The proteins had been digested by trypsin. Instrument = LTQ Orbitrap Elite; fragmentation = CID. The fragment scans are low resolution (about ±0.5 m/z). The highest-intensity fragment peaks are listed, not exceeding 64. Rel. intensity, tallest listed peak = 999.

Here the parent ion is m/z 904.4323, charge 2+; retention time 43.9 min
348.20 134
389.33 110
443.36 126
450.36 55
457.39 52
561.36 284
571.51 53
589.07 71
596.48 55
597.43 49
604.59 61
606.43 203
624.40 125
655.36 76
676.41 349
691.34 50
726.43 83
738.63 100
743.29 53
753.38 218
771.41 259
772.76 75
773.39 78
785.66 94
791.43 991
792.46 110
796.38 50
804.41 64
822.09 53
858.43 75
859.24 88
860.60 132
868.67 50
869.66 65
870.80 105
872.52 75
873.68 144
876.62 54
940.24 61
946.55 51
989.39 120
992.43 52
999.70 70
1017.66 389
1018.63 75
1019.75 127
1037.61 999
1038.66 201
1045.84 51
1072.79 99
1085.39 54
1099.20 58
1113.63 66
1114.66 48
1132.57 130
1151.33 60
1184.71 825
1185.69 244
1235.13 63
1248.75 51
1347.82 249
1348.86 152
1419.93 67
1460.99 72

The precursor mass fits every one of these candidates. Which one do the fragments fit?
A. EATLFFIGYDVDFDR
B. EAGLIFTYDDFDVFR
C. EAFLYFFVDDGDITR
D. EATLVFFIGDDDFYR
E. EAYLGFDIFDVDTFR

EAFLYFFVDDGDITR, candidate C.

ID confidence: confident
Annotation: b3 (348.20), y3 (389.33), b4-H2O (443.36), y5 (561.36), a5 (596.48), b5-H2O (606.43), b5 (624.40), y6 (676.41), b6-H2O (753.38), b6 (771.41), y7-H2O (773.39), y7 (791.43), y7 M+1 (792.46), y13++ (804.41), y8-H2O (872.52), b8-H2O (999.70), b8 (1017.66), b8 M+1 (1018.63), y9 (1037.61), y9 M+1 (1038.66), b9 (1132.57), y10 (1184.71), y10 M+1 (1185.69), y11 (1347.82), y11 M+1 (1348.86)